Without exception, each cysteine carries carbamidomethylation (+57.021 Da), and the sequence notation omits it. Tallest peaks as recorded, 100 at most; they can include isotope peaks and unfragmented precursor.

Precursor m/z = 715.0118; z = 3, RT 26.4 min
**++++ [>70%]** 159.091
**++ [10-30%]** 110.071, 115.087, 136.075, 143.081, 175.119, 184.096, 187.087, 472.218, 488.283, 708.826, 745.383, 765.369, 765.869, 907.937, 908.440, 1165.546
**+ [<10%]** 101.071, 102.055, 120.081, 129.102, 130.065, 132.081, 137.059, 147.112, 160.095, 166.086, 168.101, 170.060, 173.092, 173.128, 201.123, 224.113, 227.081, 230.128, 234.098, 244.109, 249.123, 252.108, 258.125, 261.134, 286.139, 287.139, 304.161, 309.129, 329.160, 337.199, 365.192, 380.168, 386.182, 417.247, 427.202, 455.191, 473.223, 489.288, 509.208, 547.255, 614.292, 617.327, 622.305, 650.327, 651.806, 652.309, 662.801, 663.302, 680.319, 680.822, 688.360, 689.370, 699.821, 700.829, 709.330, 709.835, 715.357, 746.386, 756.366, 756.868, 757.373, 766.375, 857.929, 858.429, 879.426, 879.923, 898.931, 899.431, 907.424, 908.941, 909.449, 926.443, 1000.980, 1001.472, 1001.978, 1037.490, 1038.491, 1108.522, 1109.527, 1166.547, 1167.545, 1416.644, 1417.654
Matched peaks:
* 175.12 = y1 +R
* 304.16 = y2 +E
* 417.25 = y3 +L
* 488.28 = y4 +A
* 617.33 = y5 +E
* 688.36 = y6 +A
* 745.38 = y7 +G
* 908.44 = y8 +Y
* 1037.49 = y9 +E
* 1108.52 = y10 +A
* 1165.55 = y11 +G
* 651.81 = y12^2+ +H
* 680.32 = y13^2+ +G
* 1416.64 = y14 +G
* 708.83 = y14^2+
* 765.37 = y15^2+ +I
* 879.43 = y16^2+ +K[+100.0160]
* 907.94 = y17^2+ +G
* 1000.98 = y18^2+ +W
* 143.08 = b2 +AA
* 329.16 = b3 +W
* 386.18 = b4 +G
* 614.29 = b5 +K[+100.0160]
* 699.82 = b13^2+
* 756.37 = y15-H2O^2+
* 898.93 = y17-H2O^2+
* 115.09 = a2
* 230.13 = internal AW-CO
* 244.11 = internal WG
* 252.11 = internal GGH
* 258.13 = internal AW
* 286.14 = internal GK[+100.0160]
* 309.13 = internal GGHG
* 365.19 = internal IGGH
* 472.22 = internal WGK[+100.0160]
* 102.06 = E immonium
* 110.07 = H immonium
* 136.08 = Y immonium
* 159.09 = W immonium
* 160.10 = W immonium iso1
* 287.14 = internal GK[+100.0160] iso1
* 473.22 = internal WGK[+100.0160] iso1
* 489.29 = y4 iso1
* 652.31 = y12^2+ iso1
* 680.82 = y13^2+ iso1
* 689.37 = y6 iso1
* 709.33 = y14^2+ iso1
* 709.84 = y14^2+ iso2
* 746.39 = y7 iso1
* 756.87 = y15-H2O^2+ iso1
* 757.37 = y15-H2O^2+ iso2
* 765.87 = y15^2+ iso1
* 766.38 = y15^2+ iso2
* 879.92 = y16^2+ iso1
* 899.43 = y17-H2O^2+ iso1
* 909.45 = y8 iso1
* 1001.47 = y18^2+ iso1
* 1001.98 = y18^2+ iso2
* 1038.49 = y9 iso1
* 1109.53 = y10 iso1
* 1166.55 = y11 iso1
* 1167.55 = y11 iso2
* 1417.65 = y14 iso1
ID: AAWGK[+100.0160]IGGHGAEYGAEALER
Match confidence: near certain
Not ruled out: none in contention
PTMs: succinylation on K5
Formula: C94H139N27O31
Theoretical neutral mass: 2142.0130 Da
Neutral mass: 2142.014 Da

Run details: The sample was sourced from Mus musculus. The sample: strain: C57BL/6; material: brain tissue; treatment: sham (saline injection); time: 3 days after surgery; extract: succinyllysine-enriched peptides. Protease for the digest: trypsin. Note that the data were acquired on Q Exactive HF with HCD fragmentation.